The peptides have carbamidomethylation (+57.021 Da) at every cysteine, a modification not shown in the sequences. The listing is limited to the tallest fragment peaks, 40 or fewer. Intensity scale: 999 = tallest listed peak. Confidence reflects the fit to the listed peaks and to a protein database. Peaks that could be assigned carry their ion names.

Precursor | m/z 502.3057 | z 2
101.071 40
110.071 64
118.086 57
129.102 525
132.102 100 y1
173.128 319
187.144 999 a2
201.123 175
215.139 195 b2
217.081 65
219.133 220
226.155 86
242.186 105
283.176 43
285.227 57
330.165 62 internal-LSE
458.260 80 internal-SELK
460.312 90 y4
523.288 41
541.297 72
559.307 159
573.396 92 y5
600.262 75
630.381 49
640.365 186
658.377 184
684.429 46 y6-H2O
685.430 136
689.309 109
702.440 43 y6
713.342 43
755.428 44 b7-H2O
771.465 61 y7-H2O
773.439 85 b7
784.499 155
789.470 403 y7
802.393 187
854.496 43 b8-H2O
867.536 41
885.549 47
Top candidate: TLSELKTVL (prob. 99%)
Chemical formula: C45H82N10O15; Bonds covered: 6 of 8; Order not fixed by the main ion series: T1-L2, K6-T7

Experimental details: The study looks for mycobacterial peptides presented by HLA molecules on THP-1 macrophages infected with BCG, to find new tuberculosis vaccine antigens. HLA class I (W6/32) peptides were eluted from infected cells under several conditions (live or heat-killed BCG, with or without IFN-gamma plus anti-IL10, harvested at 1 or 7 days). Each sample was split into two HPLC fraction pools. Recorded for this sample: organism: Homo sapiens infected with Mycobacterium bovis BCG; strain: THP-1; material: macrophage-like cells (PMA-differentiated); treatment: infection with BCG-GFP; extract: HLA class I-bound peptides (W6/32 immunoprecipitation); fraction: pooled even HPLC fractions. Digestion: none; peptides measured without protease treatment. Recorded on Orbitrap Fusion Lumos.